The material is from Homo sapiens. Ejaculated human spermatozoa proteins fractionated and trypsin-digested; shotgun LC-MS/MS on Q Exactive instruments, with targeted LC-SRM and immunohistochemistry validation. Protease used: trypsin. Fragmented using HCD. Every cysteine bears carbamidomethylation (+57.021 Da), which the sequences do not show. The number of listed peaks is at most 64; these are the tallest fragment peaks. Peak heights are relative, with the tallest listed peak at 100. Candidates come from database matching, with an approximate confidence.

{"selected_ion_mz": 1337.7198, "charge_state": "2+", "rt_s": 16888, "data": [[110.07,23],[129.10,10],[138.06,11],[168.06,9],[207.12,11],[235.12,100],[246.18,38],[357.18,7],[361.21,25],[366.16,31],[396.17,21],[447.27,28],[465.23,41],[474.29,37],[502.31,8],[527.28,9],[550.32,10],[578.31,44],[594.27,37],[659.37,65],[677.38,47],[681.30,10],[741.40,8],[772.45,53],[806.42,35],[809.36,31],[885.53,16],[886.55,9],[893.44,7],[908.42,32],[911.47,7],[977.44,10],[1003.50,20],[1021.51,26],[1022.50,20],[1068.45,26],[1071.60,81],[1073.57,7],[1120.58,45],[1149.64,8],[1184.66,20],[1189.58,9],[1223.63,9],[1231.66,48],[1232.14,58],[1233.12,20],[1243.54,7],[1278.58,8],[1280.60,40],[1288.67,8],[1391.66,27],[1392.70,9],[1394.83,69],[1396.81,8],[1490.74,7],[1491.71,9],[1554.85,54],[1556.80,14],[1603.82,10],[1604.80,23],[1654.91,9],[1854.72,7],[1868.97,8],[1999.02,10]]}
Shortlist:
1. VLPHMVESQVCPLIGEILGQLDVK, probability 99%
Elemental formula: C119H200N30O35S2 | Calculated mass: 2673.4234 Da | Bond coverage: 16 of 23 | Protein match: BPI fold-containing family A member 3 (BPIFA3, Q9BQP9) | Protein positions: 199-222 | Neutral mass: 2673.425 Da | Order not fixed by the main ion series: V1-L2, P3-H4, S8-Q9, P12-L13, G15-E16, G19-Q20, V23-K24
Matched peaks: 246.18 y2, 361.21 y3, 474.29 y4, 659.37 y6, 772.45 y7, 885.53 y8, 1071.60 y10, 1394.83 y13, 1554.85 y14, 1231.66 y22^2+, 447.27 b4, 578.31 b5, 677.38 b6, 806.42 b7, 1021.51 b9, 1120.58 b10, 1280.60 b11, 1490.74 b13, 1603.82 b14, 129.10 y1-H2O, 1003.50 b9-H2O, 1999.02 b18-NH3, 550.32 a5, 207.12 internal PH-CO, 235.12 internal PH, 357.18 internal QLD, 366.16 internal PHM, 465.23 internal PHMV, 594.27 internal PHMVE, 681.30 internal PHMVES, 110.07 imm(H)